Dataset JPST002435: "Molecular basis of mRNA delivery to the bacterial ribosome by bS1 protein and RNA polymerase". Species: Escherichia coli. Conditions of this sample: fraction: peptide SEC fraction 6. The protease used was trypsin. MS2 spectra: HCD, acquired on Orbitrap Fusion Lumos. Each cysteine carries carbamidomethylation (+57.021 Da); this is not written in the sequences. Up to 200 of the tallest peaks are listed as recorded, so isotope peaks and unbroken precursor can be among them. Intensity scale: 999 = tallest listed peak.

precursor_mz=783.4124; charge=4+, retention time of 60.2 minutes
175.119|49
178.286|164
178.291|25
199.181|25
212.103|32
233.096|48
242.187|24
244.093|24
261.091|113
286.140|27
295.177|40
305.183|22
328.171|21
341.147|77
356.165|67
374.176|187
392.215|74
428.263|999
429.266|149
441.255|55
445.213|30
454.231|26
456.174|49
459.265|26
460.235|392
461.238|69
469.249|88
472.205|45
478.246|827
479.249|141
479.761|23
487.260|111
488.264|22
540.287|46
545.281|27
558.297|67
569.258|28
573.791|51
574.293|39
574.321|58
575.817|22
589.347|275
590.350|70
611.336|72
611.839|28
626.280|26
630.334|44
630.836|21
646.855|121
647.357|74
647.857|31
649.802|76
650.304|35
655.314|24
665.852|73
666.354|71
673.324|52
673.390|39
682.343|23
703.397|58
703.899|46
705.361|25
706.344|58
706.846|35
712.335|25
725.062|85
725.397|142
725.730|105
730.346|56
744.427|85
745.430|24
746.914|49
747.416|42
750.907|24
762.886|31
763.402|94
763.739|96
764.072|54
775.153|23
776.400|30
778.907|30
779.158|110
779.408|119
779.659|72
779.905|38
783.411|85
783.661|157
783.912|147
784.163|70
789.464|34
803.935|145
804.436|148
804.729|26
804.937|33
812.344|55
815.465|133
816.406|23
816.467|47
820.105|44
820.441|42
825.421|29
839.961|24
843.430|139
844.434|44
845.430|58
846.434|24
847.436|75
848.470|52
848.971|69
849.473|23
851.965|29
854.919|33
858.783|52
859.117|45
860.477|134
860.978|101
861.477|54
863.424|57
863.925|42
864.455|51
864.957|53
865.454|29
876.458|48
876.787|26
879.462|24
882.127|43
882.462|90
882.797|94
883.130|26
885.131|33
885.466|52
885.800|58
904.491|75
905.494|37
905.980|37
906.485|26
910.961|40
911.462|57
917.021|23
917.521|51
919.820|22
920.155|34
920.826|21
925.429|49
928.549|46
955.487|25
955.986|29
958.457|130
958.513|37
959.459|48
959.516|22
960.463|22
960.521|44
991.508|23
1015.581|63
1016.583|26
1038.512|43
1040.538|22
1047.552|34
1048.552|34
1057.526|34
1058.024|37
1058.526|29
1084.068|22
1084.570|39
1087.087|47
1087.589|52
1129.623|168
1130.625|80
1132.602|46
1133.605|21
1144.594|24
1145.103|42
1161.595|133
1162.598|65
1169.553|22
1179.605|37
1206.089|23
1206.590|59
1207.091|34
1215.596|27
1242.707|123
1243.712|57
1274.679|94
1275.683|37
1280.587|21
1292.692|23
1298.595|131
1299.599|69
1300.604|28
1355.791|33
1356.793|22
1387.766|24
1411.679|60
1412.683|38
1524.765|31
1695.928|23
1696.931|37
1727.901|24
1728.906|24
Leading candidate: GHHTDIAIIMGLAGNEPATVDIDSIPGFIR
Probability: 90%
Modifications: none; Elemental formula: C138H220N38O43S; Theoretical neutral mass: 3129.5917 Da; Intensity explained: 17%; Bond coverage: 13 of 29; Protein: L-serine dehydratase 1 (sdaA, P16095); Protein positions: 59-88; Protein's organism: Escherichia coli; Precursor neutral mass: 3129.620 Da
Ion assignments: 175.119 is y1, 295.177 is y5^2, 479.761 is b9^2, 545.281 is b10^2, 558.297 is y10-NH3^2, 573.791 is b11^2, 574.293 is b11^2 iso1, 589.347 is y5, 590.350 is y5 iso1, 630.334 is b12^2, 630.836 is b12^2 iso1, 665.852 is b13^2, 666.354 is b13^2 iso1, 750.907 is y14^2, 778.907 is precursor-H2O^4, 779.158 is precursor-NH3^4, 779.408 is precursor-NH3^4 iso1, 779.659 is precursor-NH3^4 iso2, 779.905 is precursor-NH3^4 iso3, 783.411 is precursor^4, 783.661 is precursor^4 iso1, 783.912 is precursor^4 iso2, 784.163 is precursor^4 iso3, 789.464 is y7, 845.430 is b8, 846.434 is b8 iso1, 904.491 is y8, 905.494 is y8 iso1, 958.513 is b9, 959.516 is b9 iso1, 1057.526 is b21^2, 1058.024 is b21^2 iso1, 1058.526 is b21^2 iso2, 1132.602 is y10, 1133.605 is y10 iso1, 1206.089 is b24-H2O^2, 1206.590 is b24-NH3^2, 1207.091 is b24-NH3^2 iso1